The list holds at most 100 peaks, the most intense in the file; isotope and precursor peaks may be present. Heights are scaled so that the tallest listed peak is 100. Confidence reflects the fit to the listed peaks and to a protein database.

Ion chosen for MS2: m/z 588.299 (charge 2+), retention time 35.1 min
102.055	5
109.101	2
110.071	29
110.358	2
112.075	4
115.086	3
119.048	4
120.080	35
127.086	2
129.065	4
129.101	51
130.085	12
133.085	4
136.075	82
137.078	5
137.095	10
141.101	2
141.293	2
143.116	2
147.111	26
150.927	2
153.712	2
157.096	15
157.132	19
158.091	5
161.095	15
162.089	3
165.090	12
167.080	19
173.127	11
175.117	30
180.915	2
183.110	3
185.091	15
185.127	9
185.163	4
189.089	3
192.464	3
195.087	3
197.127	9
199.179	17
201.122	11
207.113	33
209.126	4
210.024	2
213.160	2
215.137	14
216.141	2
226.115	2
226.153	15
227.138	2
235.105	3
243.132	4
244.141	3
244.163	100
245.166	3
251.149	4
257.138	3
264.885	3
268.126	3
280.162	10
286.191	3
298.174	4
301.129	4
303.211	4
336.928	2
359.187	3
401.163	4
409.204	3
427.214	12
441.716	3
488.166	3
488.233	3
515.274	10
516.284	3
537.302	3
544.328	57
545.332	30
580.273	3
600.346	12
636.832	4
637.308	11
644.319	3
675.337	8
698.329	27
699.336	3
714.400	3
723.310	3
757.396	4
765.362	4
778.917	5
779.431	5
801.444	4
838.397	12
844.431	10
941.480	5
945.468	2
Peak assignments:
147.11,y1
244.16,y2
359.19,y3
515.27,y5
644.32,y6
757.40,y7
844.43,y8
941.48,y9
235.11,b2
129.10,y1-H2O
130.09,y1-NH3
226.15,y2-H2O
227.14,y2-NH3
207.11,a2
280.16,internal PSL-H2O
298.17,internal PSL
401.16,internal EGVD
427.21,internal PSLE
102.06,imm. E
136.08,imm. Y
137.08,imm. Y iso1
245.17,y2 iso1
Shortlist:
- YAPSLEGVDPK (confidence 99%)
PTMs: none
Theoretical neutral mass: 1174.5870 Da
Share of listed intensity explained: 40%
Taxon: Streptomyces coelicolor
Neutral mass: 1174.583 Da
Residues whose order the peaks leave open: Y1-A2, G7-V8

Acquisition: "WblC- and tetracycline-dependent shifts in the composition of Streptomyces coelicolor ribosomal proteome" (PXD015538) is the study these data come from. The specimen is from Streptomyces coelicolor A3(2). Peptides were generated by digestion with trypsin. Acquisition: HCD on Q Exactive.